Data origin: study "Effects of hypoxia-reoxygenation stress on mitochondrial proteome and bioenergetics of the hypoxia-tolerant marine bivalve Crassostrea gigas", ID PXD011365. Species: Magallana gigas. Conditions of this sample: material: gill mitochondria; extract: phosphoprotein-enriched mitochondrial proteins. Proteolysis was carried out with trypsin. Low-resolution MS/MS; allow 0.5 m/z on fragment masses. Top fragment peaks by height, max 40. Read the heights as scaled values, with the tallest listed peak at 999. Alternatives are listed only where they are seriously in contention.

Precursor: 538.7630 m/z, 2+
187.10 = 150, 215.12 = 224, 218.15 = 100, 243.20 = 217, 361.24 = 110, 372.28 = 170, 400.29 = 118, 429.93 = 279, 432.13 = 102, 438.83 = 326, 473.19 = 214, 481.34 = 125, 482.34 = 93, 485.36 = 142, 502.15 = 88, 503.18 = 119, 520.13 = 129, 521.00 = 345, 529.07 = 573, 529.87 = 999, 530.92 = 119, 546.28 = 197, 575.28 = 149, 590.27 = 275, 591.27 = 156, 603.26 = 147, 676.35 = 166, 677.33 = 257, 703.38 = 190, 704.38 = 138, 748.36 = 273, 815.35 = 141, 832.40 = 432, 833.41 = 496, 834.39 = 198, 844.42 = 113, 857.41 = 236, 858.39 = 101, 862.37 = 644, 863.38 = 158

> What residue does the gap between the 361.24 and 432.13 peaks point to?
Gap 70.89: alanine (A), residue mass 71.04.

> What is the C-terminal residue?
R (arginine).

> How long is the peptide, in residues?
It has 10 residues.

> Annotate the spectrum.
mz,ion
529.87,precursor-H2O++
438.83,y(8)++
748.36,y(7)+
677.33,y(6)+
546.28,y(5)+
372.28,a(4)+
400.29,b(4)+
361.24,y(3)+
432.13,y(4)+

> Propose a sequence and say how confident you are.
LSQAMNAADR
Certainty: very high, 99%